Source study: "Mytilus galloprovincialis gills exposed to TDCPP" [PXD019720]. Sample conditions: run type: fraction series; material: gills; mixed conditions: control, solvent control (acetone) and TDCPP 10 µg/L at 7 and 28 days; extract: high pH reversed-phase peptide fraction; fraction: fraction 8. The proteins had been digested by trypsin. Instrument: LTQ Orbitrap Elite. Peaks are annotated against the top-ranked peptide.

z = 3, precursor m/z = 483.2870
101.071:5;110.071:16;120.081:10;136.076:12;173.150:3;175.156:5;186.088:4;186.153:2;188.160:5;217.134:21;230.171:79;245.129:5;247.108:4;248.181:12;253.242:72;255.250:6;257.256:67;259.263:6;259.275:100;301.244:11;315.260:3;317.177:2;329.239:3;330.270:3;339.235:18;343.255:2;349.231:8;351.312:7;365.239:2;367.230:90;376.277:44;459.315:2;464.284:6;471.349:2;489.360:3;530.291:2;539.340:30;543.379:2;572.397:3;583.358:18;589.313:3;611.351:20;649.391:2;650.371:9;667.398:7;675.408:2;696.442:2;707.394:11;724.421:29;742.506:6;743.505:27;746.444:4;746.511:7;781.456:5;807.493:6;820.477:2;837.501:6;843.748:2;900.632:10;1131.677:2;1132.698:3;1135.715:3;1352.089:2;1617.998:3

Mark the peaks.
101.071: imm(Q); 110.071: imm(H); 120.081: imm(F); 136.076: imm(Y); 230.171: whole tag; 339.235: a_1; 367.230: b_1; 376.277: y_1; 464.284: b_2; 539.340: y_2; 583.358: a_3; 611.351: b_3; 649.391: y_3-H2O; 650.371: y_3-NH3; 667.398: y_3; 707.394: y_4-NH3; 781.456: b_5; 820.477: y_5-NH3; 837.501: y_5

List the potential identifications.
(tmt)-HPFLGQYK(tmt)
Probability: 99%